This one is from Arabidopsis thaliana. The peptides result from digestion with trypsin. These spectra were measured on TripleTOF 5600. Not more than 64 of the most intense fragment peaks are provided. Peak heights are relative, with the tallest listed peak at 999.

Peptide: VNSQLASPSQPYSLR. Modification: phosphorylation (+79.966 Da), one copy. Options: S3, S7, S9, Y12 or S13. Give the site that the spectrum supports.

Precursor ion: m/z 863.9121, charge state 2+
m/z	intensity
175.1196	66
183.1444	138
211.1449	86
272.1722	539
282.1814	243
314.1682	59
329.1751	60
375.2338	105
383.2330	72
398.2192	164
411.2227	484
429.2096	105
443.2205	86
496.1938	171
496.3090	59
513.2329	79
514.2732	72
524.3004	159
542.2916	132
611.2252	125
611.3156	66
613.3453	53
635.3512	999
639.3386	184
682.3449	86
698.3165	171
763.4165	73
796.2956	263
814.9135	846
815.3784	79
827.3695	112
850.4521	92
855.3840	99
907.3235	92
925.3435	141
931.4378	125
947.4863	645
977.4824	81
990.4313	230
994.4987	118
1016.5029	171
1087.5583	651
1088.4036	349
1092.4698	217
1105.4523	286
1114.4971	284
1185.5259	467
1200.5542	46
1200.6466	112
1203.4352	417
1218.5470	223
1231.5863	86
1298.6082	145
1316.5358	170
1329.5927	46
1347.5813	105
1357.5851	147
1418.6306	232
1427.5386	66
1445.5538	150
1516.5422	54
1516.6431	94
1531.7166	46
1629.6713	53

Fits S7, not S9: y7 at 850.4521 and y8 at 947.4863. When tested against y9 at 1114.4971, y10 at 1185.5259 and y11 at 1298.6082, the placement at S7 holds and the placement at S3 does not. Checked against y5 at 635.3512, y8 at 947.4863 and b10 at 1092.4698: S7 fits, no fit for Y12. So it is S7: VNSQLAS[+79.9663]PSQPYSLR.

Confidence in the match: almost certain
Interpreted peaks: {"175.1196": "y1", "375.2338": "y3", "635.3512": "y5", "763.4165": "y6", "850.4521": "y7", "947.4863": "y8", "1114.4971": "y9", "1185.5259": "y10", "1298.6082": "y11", "429.2096": "b4", "542.2916": "b5", "1092.4698": "b10", "1016.5029": "y9-H3PO4", "1087.5583": "y10-H3PO4", "1200.6466": "y11-H3PO4", "682.3449": "b7-H3PO4", "994.4987": "b10-H3PO4", "814.9135": "parent-H3PO4^2", "855.3840": "parent-NH3^2"}